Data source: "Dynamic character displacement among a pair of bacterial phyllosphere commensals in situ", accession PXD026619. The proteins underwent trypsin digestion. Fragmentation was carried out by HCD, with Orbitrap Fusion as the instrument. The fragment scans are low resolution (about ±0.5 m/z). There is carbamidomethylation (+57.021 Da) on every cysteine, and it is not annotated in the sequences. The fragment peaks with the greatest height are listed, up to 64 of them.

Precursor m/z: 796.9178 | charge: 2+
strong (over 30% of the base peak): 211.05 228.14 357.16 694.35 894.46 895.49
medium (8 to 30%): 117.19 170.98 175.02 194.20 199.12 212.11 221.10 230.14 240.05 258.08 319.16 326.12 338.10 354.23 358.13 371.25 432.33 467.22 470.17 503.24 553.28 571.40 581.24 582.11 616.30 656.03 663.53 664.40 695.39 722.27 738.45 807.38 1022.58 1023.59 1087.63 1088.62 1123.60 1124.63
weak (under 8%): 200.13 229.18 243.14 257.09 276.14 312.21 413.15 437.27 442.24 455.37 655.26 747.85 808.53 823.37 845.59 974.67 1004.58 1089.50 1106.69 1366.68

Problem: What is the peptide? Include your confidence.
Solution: VQELTQSILNEYR
ID confidence: 99%

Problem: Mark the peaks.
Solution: y1 at 175.02 | b2-NH3 at 211.05 | b2 at 228.14 | y2 at 338.10 | b3 at 357.16 | b3 M+1 at 358.13 | a4 at 442.24 | y3 at 467.22 | b4 at 470.17 | b5-H2O at 553.28 | b5 at 571.40 | y4 at 581.24 | y5 at 694.35 | y5 M+1 at 695.39 | y12-H2O++ at 738.45 | y12++ at 747.85 | y6 at 807.38 | y7 at 894.46 | y8-H2O at 1004.58 | y8 at 1022.58 | y8 M+1 at 1023.59 | y9-NH3 at 1106.69 | y9 at 1123.60